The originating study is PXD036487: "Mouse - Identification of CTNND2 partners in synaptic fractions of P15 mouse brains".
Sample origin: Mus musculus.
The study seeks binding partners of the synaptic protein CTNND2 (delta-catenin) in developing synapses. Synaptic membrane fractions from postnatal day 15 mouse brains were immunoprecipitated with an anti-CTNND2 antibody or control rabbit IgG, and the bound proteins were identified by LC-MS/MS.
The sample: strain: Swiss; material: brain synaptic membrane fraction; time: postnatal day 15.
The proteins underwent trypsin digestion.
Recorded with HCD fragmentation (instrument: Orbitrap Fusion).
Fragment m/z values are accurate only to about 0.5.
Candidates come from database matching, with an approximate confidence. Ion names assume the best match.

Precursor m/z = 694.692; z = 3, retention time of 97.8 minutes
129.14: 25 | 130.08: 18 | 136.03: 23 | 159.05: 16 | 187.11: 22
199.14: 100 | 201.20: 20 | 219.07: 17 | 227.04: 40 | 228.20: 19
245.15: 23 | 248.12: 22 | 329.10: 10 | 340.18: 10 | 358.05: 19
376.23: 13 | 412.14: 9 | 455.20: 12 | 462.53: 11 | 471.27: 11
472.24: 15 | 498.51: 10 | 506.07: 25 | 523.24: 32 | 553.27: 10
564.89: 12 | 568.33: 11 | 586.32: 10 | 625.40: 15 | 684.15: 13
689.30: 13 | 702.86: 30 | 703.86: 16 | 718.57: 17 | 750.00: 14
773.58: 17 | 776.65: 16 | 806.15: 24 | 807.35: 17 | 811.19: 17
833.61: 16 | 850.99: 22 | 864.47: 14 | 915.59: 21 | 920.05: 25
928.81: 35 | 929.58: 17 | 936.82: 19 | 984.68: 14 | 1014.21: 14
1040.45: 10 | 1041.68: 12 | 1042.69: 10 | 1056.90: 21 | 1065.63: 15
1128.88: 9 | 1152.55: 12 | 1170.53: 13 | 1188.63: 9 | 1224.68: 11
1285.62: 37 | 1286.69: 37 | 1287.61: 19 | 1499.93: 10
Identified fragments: 248.12 -> y2, 376.23 -> y3, 523.24 -> y4, 1170.53 -> y9, 1285.62 -> y10, 462.53 -> y11³⁺, 750.00 -> y12²⁺, 928.81 -> y15²⁺, 227.04 -> b2, 471.27 -> b4, 1188.63 -> b10, 129.14 -> y1-H2O, 199.14 -> a2, 1041.68 -> y8 or b9, 1286.69 -> y10 13C
Rank 1: ILEDLNVDEFEEIFKTK
ID confidence: 99%
Next best: none close
PTMs: none; Chemical formula: C95H148N20O32; Theoretical neutral mass: 2081.0569 Da; Explained intensity: 34%; Backbone bonds with an ion: 10 of 16; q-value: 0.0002; Protein's organism: Mus musculus; Observed mass: 2081.054 Da; Order taken from the database: E3-D4, E9-F10, E11-I13, T16-K17